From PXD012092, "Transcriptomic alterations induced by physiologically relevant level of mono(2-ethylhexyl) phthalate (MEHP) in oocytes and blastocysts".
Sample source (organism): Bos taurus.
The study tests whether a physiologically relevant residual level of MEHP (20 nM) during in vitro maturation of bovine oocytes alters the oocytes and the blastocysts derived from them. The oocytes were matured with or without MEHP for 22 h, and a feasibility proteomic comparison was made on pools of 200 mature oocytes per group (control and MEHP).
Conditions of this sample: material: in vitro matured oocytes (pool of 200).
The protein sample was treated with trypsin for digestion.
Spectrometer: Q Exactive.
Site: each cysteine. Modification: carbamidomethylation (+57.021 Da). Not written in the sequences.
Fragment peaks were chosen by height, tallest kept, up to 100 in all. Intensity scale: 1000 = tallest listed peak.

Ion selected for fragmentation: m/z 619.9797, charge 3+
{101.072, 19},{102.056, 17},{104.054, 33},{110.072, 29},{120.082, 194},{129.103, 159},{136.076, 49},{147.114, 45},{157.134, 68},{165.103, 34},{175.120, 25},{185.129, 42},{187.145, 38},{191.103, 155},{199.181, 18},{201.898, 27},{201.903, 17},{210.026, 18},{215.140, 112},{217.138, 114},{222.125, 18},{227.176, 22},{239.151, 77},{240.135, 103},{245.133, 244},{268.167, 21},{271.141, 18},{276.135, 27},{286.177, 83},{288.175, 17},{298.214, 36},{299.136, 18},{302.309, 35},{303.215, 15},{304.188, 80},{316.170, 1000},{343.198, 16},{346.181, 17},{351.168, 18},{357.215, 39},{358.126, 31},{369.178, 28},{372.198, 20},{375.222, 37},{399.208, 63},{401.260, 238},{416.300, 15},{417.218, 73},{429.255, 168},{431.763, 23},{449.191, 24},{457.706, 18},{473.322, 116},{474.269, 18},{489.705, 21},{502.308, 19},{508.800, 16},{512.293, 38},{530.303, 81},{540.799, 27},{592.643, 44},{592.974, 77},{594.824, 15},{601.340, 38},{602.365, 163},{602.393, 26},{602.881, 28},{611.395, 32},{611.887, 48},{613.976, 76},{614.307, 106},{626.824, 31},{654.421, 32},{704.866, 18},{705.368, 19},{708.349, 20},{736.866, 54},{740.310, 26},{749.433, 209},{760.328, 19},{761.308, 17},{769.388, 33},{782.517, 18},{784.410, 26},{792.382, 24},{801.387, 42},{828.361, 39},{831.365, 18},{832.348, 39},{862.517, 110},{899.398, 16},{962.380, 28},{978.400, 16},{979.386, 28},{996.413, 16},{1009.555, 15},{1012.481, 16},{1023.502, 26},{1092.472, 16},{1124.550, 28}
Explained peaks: 101.072 is a1; 102.056 is immonium E; 104.054 is immonium M; 120.082 is immonium F; 129.103 is y1-18; 136.076 is immonium Y; 147.114 is y1; 239.151 is b2-18; 240.135 is b2-17; 303.215 is y2; 369.178 is b3-17; 375.222 is y6(2+); 416.300 is y3; 431.763 is y7(2+); 473.322 is y4; 489.705 is b9-18(2+); 508.800 is y9-64(2+); 540.799 is y9(2+); 594.824 is y11-64(2+); 602.365 is y5; 613.976 is precursor-18(3+); 614.307 is precursor-17(3+); 626.824 is y11(2+); 704.866 is y13-64(2+); 705.368 is y13-64(2+) isotope; 708.349 is y12(2+); 736.866 is y13(2+); 749.433 is y6; 760.328 is b7-18; 761.308 is b7-17; 769.388 is y14-64(2+); 792.382 is y14-18(2+); 801.387 is y14(2+); 831.365 is b8-18; 832.348 is b8-17; 862.517 is y7; 978.400 is b9-18; 979.386 is b9-17; 996.413 is b9; 1009.555 is y8; 1092.472 is b10-17
Likeliest peptide: QKEGYGDAM(ox)LFEGLRK, 99%
PTMs: oxidation on M9 | Theoretical neutral mass: 1856.9091 Da | Explained intensity: 36% | Backbone bonds with an ion: 13 of 15 | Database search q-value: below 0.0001 | Protein's organism: Bos taurus | Observed mass: 1856.917 Da